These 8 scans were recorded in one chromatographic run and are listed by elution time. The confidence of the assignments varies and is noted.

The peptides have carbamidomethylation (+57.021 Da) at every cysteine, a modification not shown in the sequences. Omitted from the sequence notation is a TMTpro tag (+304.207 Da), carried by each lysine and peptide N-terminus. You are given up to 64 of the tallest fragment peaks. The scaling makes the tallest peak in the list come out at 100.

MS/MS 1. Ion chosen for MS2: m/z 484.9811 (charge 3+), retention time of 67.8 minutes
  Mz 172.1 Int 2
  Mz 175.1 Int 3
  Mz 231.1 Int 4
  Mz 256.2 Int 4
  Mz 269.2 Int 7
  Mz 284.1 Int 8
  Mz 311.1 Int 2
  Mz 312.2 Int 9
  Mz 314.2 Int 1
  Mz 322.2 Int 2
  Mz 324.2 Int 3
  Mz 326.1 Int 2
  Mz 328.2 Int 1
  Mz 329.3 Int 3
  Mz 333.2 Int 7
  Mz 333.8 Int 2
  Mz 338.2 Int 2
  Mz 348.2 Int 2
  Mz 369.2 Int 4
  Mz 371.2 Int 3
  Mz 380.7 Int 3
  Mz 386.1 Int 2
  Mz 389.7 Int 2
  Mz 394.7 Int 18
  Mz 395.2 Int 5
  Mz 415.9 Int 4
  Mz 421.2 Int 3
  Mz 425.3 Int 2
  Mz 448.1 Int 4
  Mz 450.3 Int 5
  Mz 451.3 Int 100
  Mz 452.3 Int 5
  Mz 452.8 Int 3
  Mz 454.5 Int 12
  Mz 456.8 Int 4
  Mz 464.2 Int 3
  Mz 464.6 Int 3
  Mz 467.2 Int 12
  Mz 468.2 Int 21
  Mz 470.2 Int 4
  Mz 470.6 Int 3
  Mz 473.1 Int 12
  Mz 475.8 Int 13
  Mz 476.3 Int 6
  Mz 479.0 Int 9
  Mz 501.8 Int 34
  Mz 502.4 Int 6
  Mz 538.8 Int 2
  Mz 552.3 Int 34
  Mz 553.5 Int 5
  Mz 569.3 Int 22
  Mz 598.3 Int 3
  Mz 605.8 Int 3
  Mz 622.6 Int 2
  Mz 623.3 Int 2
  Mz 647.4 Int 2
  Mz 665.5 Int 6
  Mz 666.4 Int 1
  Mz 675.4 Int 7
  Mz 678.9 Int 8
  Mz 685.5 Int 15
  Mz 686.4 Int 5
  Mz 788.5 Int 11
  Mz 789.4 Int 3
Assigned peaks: 451.3: y1 | 552.3: y2 | 665.5: y3 | 454.5: y5^2+ | 675.4: b4 | 338.2: b4^2+ | 788.5: b5 | 394.7: b5^2+ | 501.8: b7^2+ | 479.0: parent-H2O^3+ | 452.3: y1 isotope | 553.5: y2 isotope | 666.4: y3 isotope | 789.4: b5 isotope
Candidate peptides:
#1 LAGELITK	low
#2 AAEVIITK	very low
Precursor neutral mass: 1451.921 Da

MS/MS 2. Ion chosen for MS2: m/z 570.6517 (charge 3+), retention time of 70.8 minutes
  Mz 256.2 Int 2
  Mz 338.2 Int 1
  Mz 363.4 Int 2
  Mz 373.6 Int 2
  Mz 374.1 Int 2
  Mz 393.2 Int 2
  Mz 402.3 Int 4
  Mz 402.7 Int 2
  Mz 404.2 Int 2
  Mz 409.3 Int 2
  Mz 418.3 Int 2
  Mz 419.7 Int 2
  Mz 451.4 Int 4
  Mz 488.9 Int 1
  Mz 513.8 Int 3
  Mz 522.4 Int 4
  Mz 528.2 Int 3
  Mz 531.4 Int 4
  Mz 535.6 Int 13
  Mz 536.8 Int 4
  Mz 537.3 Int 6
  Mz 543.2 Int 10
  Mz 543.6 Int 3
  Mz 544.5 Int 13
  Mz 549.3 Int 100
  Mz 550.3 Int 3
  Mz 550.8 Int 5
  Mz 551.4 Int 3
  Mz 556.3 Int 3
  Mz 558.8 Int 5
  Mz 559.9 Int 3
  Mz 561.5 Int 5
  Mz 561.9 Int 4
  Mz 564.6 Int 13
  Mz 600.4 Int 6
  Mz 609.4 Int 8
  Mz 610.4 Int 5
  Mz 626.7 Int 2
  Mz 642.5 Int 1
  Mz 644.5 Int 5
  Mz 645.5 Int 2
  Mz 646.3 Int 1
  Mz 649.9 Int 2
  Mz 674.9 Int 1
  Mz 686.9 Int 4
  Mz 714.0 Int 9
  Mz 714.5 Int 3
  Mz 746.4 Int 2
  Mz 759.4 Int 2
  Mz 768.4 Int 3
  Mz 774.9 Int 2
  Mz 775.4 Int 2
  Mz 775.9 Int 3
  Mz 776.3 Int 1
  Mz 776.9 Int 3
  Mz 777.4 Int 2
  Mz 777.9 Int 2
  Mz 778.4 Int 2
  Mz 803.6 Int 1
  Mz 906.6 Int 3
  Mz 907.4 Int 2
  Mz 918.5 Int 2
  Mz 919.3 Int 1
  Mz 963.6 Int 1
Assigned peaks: 409.3: y3 | 522.4: y4 | 609.4: y5 | 402.3: y7^2+ | 418.3: b1 | 531.4: b2 | 644.5: b3 | 906.6: b5 | 550.8: b7^2+ | 564.6: parent-H2O^3+ | 645.5: b3 isotope
Candidate peptides:
#1 LLLM[+15.9949]DGHSLAYR picked at isotope +1	fairly high
Precursor neutral mass: 1708.933 Da (M+1 peak)

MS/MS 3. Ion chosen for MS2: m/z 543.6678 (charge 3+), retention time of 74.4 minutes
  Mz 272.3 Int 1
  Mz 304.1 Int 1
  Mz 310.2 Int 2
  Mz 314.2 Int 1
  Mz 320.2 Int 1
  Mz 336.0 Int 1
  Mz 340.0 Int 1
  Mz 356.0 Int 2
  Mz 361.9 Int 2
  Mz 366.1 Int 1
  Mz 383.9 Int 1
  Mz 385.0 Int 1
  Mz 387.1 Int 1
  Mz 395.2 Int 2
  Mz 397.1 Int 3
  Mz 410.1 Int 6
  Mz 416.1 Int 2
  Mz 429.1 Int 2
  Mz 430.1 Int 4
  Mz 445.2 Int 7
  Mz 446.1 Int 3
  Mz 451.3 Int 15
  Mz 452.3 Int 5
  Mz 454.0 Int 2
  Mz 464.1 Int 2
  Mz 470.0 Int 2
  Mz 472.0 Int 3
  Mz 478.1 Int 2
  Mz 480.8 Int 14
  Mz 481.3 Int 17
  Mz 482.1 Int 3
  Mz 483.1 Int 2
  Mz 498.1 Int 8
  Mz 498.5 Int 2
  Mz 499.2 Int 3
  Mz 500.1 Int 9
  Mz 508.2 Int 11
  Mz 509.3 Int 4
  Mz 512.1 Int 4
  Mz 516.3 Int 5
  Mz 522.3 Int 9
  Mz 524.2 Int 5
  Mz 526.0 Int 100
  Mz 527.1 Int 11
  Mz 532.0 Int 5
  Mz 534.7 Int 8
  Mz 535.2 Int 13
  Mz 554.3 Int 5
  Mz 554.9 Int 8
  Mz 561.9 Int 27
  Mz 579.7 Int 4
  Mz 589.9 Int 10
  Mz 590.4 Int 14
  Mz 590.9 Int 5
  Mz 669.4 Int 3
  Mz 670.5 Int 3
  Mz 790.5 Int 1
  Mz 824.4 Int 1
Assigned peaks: 451.3: y1 | 522.3: y2 | 669.4: y3 | 470.0: y6^2+ | 561.9: y8^2+ | 480.8: b7^2+ | 589.9: b9^2+ | 452.3: y1 isotope
Candidate peptides:
#1 TTPSVVAFAK	fairly high
Mass error: +1.3 ppm
Precursor neutral mass: 1627.982 Da

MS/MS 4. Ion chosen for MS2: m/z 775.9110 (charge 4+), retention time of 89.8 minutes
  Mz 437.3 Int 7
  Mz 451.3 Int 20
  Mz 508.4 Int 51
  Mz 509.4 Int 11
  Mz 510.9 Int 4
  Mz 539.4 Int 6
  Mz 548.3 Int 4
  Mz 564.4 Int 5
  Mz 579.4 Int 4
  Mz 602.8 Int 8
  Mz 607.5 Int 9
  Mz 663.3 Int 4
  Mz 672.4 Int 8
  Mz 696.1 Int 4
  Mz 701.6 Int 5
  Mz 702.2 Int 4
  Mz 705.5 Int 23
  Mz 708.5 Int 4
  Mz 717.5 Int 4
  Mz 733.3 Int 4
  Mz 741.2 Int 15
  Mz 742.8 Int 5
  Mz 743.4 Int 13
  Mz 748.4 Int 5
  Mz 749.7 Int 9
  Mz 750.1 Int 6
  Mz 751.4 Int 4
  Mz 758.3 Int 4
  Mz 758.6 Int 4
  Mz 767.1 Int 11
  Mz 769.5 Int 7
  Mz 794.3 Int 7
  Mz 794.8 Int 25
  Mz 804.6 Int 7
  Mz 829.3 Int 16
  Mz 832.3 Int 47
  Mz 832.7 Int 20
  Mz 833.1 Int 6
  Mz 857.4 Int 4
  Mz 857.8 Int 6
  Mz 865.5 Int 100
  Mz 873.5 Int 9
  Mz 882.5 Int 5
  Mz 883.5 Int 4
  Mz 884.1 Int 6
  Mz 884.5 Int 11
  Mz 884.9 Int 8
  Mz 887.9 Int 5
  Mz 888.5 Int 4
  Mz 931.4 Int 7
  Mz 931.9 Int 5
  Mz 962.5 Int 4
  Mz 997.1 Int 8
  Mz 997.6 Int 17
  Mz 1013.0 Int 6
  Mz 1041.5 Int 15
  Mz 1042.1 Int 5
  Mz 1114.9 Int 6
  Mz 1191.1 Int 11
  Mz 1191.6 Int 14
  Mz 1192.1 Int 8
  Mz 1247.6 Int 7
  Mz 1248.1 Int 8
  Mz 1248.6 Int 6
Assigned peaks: -
Candidate peptides: no reliable match
Precursor neutral mass: 3099.615 Da

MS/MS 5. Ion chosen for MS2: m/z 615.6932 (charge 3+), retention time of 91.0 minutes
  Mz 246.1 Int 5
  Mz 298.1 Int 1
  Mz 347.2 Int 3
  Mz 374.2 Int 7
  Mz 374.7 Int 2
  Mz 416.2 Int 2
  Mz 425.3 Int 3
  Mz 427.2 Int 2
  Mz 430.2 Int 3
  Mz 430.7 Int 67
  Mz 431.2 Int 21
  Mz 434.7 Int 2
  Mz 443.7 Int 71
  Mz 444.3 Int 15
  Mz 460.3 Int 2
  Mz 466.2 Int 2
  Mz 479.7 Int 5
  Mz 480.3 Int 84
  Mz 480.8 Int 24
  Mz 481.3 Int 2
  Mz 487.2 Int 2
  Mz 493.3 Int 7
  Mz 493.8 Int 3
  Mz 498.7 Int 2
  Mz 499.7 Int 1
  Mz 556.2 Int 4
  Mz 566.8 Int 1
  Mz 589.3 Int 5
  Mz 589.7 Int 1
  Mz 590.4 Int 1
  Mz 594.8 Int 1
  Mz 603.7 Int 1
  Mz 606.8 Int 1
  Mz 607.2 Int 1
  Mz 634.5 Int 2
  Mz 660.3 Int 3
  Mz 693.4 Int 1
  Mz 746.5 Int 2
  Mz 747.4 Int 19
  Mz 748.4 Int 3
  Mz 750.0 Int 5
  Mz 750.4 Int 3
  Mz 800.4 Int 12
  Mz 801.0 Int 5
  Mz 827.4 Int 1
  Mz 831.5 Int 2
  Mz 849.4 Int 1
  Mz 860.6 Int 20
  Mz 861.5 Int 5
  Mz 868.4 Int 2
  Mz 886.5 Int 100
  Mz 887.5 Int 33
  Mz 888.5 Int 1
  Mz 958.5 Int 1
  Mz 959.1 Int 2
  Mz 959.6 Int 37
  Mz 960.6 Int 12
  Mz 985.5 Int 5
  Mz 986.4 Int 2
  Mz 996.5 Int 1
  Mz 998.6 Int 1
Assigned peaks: 246.1: y2 | 347.2: y3 | 460.3: y4 | 589.3: y5 | 660.3: y6 | 886.5: y8 | 443.7: y8^2+ | 985.5: y9 | 493.3: y9^2+ | 634.5: b3 | 747.4: b4 | 860.6: b5 | 430.7: b5^2+ | 959.6: b6 | 480.3: b6^2+ | 750.0: b11^2+ | 800.4: b12^2+ | 434.7: y8-H2O^2+ | 748.4: b4 isotope | 861.5: b5 isotope | 887.5: y8 isotope | 960.6: b6 isotope | 986.4: y9 isotope
Candidate peptides:
#1 SIELLVPEAELTAR	high
Mass error: -0.1 ppm
Precursor neutral mass: 1844.058 Da

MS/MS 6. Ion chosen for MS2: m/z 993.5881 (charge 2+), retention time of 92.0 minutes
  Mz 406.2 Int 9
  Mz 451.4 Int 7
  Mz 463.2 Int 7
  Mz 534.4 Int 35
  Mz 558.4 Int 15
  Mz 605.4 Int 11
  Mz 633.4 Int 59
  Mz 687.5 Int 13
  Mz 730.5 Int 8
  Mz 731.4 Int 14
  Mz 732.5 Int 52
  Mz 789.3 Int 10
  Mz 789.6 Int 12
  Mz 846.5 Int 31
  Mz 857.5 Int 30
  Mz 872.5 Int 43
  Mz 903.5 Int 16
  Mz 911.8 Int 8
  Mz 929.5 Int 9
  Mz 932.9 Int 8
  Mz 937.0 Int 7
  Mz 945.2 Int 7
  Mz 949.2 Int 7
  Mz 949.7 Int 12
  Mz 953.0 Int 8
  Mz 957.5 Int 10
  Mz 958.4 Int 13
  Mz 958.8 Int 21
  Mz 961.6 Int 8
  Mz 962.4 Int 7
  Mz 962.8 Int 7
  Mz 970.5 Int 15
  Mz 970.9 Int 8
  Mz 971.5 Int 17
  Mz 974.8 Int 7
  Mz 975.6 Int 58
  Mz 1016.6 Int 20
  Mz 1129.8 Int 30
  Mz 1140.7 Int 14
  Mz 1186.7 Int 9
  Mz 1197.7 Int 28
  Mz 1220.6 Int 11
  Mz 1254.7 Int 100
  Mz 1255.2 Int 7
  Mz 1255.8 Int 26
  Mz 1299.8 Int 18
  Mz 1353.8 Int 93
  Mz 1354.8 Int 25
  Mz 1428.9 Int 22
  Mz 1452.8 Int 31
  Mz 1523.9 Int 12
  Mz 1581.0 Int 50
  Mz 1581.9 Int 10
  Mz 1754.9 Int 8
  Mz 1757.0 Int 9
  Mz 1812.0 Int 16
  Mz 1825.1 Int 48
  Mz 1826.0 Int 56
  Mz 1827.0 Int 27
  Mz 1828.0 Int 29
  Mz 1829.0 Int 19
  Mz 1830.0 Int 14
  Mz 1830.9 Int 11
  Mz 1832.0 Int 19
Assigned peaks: 558.4: y6 | 687.5: y7 | 857.5: y9 | 970.5: y10 | 1140.7: y12 | 1197.7: y13 | 1254.7: y14 | 1353.8: y15 | 1452.8: y16 | 1523.9: y17 | 1581.0: y18 | 406.2: b1 | 463.2: b2 | 534.4: b3 | 633.4: b4 | 732.5: b5 | 789.6: b6 | 846.5: b7 | 903.5: b8 | 1016.6: b9 | 1129.8: b10 | 1186.7: b11 | 1299.8: b12 | 1428.9: b13 | 1812.0: b18 | 605.4: a4 | 1354.8: y15 isotope | 1581.9: y18 isotope
Candidate peptides:
#1 TGAVVGGGLLGLEAAGALR	high
Mass error: +1.1 ppm
Precursor neutral mass: 1985.162 Da

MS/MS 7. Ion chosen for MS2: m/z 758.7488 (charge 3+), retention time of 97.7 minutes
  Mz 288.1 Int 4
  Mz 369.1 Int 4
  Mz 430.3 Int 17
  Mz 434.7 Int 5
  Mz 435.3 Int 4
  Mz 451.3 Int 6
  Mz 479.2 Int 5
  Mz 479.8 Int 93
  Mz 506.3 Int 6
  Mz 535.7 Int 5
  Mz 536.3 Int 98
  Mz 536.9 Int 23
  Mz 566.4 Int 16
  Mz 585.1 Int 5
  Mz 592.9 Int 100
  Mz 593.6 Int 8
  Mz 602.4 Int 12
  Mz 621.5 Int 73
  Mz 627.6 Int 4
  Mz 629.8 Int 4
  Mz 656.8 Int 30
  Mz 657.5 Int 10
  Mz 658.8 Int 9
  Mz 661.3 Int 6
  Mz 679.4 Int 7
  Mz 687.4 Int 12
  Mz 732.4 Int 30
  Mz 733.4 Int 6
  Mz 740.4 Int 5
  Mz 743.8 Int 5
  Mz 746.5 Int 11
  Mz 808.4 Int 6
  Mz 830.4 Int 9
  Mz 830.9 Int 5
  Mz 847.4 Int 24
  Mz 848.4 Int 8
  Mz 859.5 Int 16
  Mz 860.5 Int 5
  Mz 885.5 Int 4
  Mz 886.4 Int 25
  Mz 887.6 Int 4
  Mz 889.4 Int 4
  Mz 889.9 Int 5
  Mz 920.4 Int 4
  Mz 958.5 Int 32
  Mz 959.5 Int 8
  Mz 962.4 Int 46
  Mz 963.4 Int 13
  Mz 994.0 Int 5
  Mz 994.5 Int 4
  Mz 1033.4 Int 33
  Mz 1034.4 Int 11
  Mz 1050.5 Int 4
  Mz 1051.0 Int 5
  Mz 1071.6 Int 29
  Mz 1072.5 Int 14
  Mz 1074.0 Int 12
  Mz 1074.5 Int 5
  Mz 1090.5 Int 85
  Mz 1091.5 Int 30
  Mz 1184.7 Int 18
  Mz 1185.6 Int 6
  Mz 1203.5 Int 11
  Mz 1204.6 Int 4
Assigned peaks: 288.1: y2 | 435.3: y3 | 506.3: y4 | 732.4: y6 | 847.4: y7 | 962.4: y8 | 1033.4: y9 | 1090.5: y10 | 1203.5: y11 | 602.4: y11^2+ | 658.8: y12^2+ | 746.5: b5 | 859.5: b6 | 430.3: b6^2+ | 958.5: b7 | 479.8: b7^2+ | 1071.6: b8 | 536.3: b8^2+ | 1184.7: b9 | 592.9: b9^2+ | 621.5: b10^2+ | 656.8: b11^2+ | 920.4: b16^2+ | 994.0: b17^2+ | 1050.5: b18^2+ | 830.4: y7-NH3 | 733.4: y6 isotope | 848.4: y7 isotope | 860.5: b6 isotope | 959.5: b7 isotope | 963.4: y8 isotope | 1034.4: y9 isotope | 1072.5: b8 isotope | 1091.5: y10 isotope | 1185.6: b9 isotope | 1204.6: y11 isotope
Candidate peptides:
#1 VGGLDLVLIGADDPEAM[+15.9949]LR	high
Mass error: -0.7 ppm
Precursor neutral mass: 2273.225 Da

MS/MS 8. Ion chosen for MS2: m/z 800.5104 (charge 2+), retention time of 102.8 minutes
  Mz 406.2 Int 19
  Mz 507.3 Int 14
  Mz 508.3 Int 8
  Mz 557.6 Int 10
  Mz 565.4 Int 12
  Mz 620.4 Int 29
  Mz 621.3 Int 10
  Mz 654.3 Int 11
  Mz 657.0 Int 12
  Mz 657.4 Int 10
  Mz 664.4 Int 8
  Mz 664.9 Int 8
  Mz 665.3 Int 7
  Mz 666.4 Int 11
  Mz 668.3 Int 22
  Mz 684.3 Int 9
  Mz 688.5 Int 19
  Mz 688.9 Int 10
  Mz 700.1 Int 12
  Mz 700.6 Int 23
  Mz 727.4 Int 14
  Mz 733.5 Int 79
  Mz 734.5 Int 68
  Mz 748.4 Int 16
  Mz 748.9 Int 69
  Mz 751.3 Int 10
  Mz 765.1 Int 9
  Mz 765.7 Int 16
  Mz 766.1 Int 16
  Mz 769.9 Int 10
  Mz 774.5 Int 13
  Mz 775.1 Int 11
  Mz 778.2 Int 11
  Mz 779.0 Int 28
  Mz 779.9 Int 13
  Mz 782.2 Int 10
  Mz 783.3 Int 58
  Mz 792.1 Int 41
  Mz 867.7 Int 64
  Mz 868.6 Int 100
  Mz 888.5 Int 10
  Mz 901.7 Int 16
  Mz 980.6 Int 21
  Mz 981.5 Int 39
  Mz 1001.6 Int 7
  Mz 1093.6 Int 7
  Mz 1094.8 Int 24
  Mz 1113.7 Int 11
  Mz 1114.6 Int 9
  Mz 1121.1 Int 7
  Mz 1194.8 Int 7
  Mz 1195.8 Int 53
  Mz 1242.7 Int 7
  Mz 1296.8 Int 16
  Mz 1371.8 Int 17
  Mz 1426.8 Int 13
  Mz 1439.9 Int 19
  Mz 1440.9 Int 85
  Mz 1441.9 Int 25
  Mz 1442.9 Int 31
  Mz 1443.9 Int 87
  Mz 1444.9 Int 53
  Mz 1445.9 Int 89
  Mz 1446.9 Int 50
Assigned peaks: 867.7: y8 | 980.6: y9 | 1093.6: y10 | 1194.8: y11 | 406.2: b1 | 507.3: b2 | 620.4: b3 | 733.5: b4 | 1113.7: b8 | 621.3: b3 isotope | 1114.6: b8 isotope
Candidate peptides:
#1 TTLLPGLLQALR	fairly high
Mass error: +1.1 ppm
Precursor neutral mass: 1599.006 Da

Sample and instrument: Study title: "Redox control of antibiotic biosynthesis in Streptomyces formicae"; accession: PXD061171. Source species: Streptomyces formicae. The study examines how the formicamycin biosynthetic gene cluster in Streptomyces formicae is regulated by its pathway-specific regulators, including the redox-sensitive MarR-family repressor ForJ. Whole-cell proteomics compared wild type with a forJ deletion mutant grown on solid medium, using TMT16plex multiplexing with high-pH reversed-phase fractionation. Experimental condition: material: whole-cell biomass; medium: SFM agar; time: 5 days growth. Proteolytic enzyme: trypsin. MS2 spectra: CID, acquired on Orbitrap Eclipse. Fragment m/z values are accurate only to about 0.5.